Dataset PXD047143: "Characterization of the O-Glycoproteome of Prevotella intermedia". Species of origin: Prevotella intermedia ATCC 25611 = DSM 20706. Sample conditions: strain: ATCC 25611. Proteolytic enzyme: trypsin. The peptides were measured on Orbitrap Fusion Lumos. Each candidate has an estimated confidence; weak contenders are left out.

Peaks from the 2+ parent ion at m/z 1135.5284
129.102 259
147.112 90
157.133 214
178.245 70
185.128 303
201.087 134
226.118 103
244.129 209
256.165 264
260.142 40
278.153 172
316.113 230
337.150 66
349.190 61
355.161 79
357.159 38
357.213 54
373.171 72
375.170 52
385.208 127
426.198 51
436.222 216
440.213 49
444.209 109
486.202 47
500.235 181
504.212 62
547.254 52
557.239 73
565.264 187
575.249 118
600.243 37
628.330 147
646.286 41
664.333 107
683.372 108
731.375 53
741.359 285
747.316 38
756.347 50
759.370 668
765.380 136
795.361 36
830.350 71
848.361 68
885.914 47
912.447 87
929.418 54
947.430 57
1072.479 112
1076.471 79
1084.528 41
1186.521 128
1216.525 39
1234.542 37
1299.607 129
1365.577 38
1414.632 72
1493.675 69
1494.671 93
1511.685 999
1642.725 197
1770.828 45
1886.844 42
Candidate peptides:
* AIAEDKMPDLNC[Carbamidomethyl]FTVESAMK (confidence 99%)
Modified residues: carbamidomethylation on C12
Formula: C96H156N24O33S3
Monoisotopic mass: 2269.0429 Da
Mass error: -0.3 ppm
Matched intensity: 85%
Bonds covered: 18 of 19
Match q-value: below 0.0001
Organism: Prevotella intermedia
Measured neutral mass: 2269.042 Da
Residues whose order the peaks leave open: A1-I2
Assignments: y13 = 1511.685; b7 = 759.370; b2 = 185.128; b7-H2O = 741.359; b3 = 256.165; y1-H2O = 129.102; int(AED) = 316.113; y4 = 436.222; a2 = 157.133; int(DK) = 244.129; y14 = 1642.725; y5 = 565.264; b5 = 500.235; y2 = 278.153; b6 = 628.330; y7 = 765.380; int(AE) = 201.087; y11 = 1299.607; y10 = 1186.521; b4 = 385.208; y9 = 1072.479; int(AEDK) = 444.209; y6 = 664.333; y13-NH3 = 1494.671; y1 = 147.112; y8 = 912.447; int(EDK-H2O) = 355.161; y12 = 1414.632; int(EDK) = 373.171; y13-H2O = 1493.675; int(EDKM) = 504.212; y3 = 349.190; a4 = 357.213; a7 = 731.375; int(DKM) = 375.170; y5-H2O = 547.254; y13++ = 756.347; int(PDLN) = 440.213; y15++ = 885.914; y15 = 1770.828; b10 = 1084.528; y2-H2O = 260.142; int(PDLNC[Carbamidomethyl]F) = 747.316; int(PDLNC[Carbamidomethyl]) = 600.243